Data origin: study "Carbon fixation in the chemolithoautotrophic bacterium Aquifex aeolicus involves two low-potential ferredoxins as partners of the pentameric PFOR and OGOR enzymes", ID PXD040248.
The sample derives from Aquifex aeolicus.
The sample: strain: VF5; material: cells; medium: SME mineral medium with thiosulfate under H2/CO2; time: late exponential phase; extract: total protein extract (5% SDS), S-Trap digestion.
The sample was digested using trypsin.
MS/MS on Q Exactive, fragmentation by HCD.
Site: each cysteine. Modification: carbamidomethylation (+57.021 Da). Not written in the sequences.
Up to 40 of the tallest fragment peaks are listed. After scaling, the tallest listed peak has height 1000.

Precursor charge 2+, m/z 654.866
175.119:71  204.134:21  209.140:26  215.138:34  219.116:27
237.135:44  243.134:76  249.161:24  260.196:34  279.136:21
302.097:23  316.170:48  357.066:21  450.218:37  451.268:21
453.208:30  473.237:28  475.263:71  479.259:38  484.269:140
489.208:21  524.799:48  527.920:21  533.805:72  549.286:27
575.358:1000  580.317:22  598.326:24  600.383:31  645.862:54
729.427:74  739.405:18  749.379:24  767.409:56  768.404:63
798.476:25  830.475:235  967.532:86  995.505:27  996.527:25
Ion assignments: {"175.119": "y1", "600.383": "y5", "729.427": "y6", "830.475": "y7", "967.532": "y8", "484.269": "y8++", "533.805": "y9++", "598.326": "y10++", "243.134": "b2", "479.259": "b4", "475.263": "y8-H2O++", "524.799": "y9-H2O++", "215.138": "a2", "451.268": "a4", "645.862": "parent-H2O++"}
Best match: LEVHTENVVLR
Confidence in the match: almost certain, 99%
Mods: none
Elemental formula: C57H97N17O18
Theoretical neutral mass: 1307.7197 Da
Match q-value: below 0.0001
Species: Aquifex aeolicus
Observed mass: 1307.717 Da
Residues the ladder does not order: N7-L10